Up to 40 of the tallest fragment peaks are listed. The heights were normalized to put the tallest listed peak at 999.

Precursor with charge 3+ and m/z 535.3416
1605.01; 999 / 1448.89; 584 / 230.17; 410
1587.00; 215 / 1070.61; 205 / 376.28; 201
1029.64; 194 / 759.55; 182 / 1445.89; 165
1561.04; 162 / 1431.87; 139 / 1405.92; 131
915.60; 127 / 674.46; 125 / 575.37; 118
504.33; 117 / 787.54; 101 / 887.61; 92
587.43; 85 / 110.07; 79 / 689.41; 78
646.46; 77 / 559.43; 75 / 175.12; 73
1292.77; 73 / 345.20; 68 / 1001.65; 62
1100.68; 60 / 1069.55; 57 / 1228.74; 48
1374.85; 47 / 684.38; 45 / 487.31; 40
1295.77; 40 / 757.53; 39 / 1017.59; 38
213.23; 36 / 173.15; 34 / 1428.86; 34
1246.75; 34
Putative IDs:
* [+229.1629]-K[+229.1629]SLQNAQK[+229.1629], high, 99%
Calculated monoisotopic mass: 1603.0026 Da
Matched intensity: 41%
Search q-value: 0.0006
Source protein: Structural maintenance of chromosomes protein 1A (SMC1A, Q14683)
Protein positions: 317-324
Species: Homo sapiens
Measured neutral mass: 1603.003 Da
Order not shown by the fragments: none
Peak labels:
* 376.28 = y1
* 504.33 = y2
* 575.37 = y3
* 689.41 = y4
* 1017.59 = y7
* 587.43 = b1
* 674.46 = b2
* 787.54 = b3
* 915.60 = b4
* 1029.64 = b5
* 1100.68 = b6
* 1228.74 = b7
* 487.31 = y2-NH3
* 559.43 = a1
* 646.46 = a2
* 759.55 = a3
* 887.61 = a4
* 1001.65 = a5
* 230.17 = tag ion

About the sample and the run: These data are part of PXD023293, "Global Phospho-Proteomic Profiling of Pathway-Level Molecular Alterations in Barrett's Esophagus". The sample was obtained from Homo sapiens. The protease used was trypsin. The instrument in this experiment was Q Exactive HF-X. The peak lists were processed by MaxQuant, which moves fragments of known charge to their 1+ m/z.